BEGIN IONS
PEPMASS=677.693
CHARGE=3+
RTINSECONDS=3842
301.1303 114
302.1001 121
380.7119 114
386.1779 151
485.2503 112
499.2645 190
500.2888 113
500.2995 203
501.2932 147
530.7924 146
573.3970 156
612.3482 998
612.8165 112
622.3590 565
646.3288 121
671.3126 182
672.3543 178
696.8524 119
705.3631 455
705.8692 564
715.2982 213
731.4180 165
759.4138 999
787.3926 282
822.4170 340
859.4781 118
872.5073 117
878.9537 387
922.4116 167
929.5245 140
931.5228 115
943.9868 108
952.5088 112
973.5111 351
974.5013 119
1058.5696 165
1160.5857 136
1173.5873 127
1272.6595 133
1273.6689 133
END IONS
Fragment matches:
  622.3590 y5
  872.5073 y7 +IH
  929.5245 y8 +G
  1058.5696 y9 +E
  1173.5873 y10 +D
  386.1779 b3 +RND
  499.2645 b4 +I
  612.3482 b5 +L
  759.4138 b6 +F
  973.5111 b8 +VD
  1272.6595 b11 +EGI
  705.3631 b12++ +H
  822.4170 b14++ +YA
  878.9537 b15++ +I
  696.8524 b12-NH3++
  731.4180 a6
  301.1303 internal HY
  302.1001 internal DEG
  485.2503 internal IHYA
  705.8692 b12++ isotope
  1273.6689 b11 isotope
Candidate: RNDILFVDEGIHYAIQK
Posterior probability: 0.99
Chemical formula: C92H143N25O27
Explained intensity: 69%
Residues the ladder does not order: R1-D3, Y13-A14, Q16-K17

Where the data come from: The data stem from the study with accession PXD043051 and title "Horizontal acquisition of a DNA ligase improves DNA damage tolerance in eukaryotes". Material from Adineta vaga was analysed. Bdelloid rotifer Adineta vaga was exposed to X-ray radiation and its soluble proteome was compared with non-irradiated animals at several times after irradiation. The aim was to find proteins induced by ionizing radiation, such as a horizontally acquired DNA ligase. Proteins were cut into peptides with trypsin. Source instrument: timsTOF Pro.